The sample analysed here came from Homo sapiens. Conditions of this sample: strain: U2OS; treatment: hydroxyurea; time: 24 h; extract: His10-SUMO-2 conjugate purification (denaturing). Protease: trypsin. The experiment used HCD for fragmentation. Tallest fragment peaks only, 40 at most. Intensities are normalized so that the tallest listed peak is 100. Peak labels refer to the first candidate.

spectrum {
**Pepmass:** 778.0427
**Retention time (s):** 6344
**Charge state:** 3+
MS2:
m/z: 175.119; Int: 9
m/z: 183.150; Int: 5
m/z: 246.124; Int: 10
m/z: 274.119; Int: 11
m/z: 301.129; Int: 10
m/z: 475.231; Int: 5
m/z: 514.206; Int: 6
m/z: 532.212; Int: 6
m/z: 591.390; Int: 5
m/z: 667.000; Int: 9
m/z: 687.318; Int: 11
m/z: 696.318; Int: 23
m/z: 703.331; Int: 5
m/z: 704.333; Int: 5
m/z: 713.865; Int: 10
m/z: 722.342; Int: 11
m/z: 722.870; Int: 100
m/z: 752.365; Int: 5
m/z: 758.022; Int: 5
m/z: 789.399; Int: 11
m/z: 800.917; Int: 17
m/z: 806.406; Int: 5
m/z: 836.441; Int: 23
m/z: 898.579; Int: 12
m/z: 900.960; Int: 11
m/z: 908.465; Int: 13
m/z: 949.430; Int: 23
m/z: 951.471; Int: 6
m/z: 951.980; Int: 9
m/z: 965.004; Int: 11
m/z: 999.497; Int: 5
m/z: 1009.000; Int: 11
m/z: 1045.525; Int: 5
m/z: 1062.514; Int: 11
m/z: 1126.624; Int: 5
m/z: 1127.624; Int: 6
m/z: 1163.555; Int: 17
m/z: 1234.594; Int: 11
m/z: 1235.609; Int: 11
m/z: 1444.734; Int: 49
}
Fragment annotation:
175.12: y1
789.40: y6
949.43: y7
1062.51: y8
1163.56: y9
1234.59: y10
1444.73: y12
722.87: y12++
800.92: y14++
836.44: y15++
900.96: y16++
951.47: y17++
532.21: b4
713.87: y12-H2O++
999.50: y18-H2O++
514.21: b4-H2O
274.12: int LC(+57.02)
301.13: int WN
951.98: y17++ M+1
Leading candidate: (+43.01)-SWNTEAGVPLATLC(+57.02)SNLYHR
Certainty: 0.99
Modifications: carbamylation on the N-terminus and carbamidomethylation on C14
Molecular formula: C101H154N30O32S
Monoisotopic mass: 2331.1066 Da
Intensity explained: 66%
Protein: Schlafen family member 5 (SLFN5, Q08AF3)
Protein positions: 101-120
Species: Homo sapiens